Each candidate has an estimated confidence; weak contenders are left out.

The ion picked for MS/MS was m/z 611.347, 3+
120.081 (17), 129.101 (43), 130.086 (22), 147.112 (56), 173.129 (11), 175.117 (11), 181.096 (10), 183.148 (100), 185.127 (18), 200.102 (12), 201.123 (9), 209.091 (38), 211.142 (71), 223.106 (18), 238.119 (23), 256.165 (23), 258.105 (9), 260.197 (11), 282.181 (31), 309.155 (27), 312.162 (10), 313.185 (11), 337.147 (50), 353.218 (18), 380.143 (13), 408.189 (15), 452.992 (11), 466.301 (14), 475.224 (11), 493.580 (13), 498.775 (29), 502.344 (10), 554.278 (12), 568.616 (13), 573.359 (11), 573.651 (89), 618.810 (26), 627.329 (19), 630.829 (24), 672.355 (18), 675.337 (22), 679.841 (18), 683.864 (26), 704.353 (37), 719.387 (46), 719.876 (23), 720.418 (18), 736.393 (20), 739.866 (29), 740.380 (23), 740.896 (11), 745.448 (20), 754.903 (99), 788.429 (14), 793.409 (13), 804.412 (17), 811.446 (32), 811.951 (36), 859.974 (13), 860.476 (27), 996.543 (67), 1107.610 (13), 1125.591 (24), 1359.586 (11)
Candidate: IPLAAIQEPSHSINLTK (confidence 0.99)
Backbone bonds with an ion: 10 of 16
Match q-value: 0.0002
Order not fixed by the main ion series: P9-N14, L15-T16
Fragment assignments:
m/z 129.101: y1-H2O
m/z 130.086: y1-NH3
m/z 147.112: y1
m/z 173.129: SI-CO internal
m/z 183.148: a2
m/z 185.127: LA internal
m/z 201.123: SI internal
m/z 211.142: b2
m/z 256.165: LAA internal
m/z 258.105: QE internal
m/z 282.181: PLA internal
m/z 313.185: AIQ internal
m/z 353.218: PLAA internal
m/z 466.301: b5
m/z 498.775: y9++
m/z 573.651: y16+++
m/z 618.810: y11-NH3++
m/z 627.329: y11++
m/z 683.864: y12++
m/z 719.387: y13++
m/z 736.393: b14++
m/z 754.903: y14++
m/z 811.446: y15++
m/z 811.951: y15++ isotope
m/z 859.974: y16++
m/z 860.476: y16++ isotope
m/z 996.543: y9
m/z 1125.591: y10

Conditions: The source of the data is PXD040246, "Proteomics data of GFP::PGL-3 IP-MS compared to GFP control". Sample species: Caenorhabditis elegans. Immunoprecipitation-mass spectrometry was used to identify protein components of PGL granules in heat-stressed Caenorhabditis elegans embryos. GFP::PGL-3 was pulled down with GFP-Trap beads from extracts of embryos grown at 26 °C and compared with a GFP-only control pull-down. Sample details: material: embryos; treatment: heat stress (26 °C); extract: GFP-Trap immunoprecipitation. Enzyme: trypsin. Instrument: Orbitrap Exploris 480 (fragmentation by HCD).